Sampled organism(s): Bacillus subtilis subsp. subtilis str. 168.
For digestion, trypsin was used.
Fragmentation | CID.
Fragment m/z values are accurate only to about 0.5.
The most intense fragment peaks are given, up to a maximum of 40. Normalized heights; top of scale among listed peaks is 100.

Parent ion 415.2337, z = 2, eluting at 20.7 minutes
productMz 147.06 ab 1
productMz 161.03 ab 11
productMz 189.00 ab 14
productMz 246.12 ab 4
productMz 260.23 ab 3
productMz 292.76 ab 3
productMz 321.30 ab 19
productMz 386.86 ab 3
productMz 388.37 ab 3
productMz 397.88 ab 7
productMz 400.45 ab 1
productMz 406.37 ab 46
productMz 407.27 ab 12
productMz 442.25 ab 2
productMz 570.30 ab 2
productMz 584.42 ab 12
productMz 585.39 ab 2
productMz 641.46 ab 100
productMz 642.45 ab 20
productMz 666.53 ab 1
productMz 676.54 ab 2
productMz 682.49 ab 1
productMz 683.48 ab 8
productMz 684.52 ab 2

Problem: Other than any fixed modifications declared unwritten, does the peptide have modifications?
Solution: Nope.

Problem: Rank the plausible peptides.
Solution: GMGPVQIK (99%)

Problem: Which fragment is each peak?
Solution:
- y2, 260.23
- y3, 388.37
- y5, 584.42
- y5^2, 292.76
- y6, 641.46
- y6^2, 321.30
- y7^2, 386.86
- b2, 189.00
- b3, 246.12
- b5, 442.25
- b6, 570.30
- b7, 683.48
- a2, 161.03
- precursor-H2O^2, 406.37
- y5 M+1, 585.39
- y6 M+1, 642.45
- b7 M+1, 684.52

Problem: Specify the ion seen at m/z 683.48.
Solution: The peak at m/z 683.48 belongs to b7, i.e. the first 7 residues (GMGPVQI), charge 1+.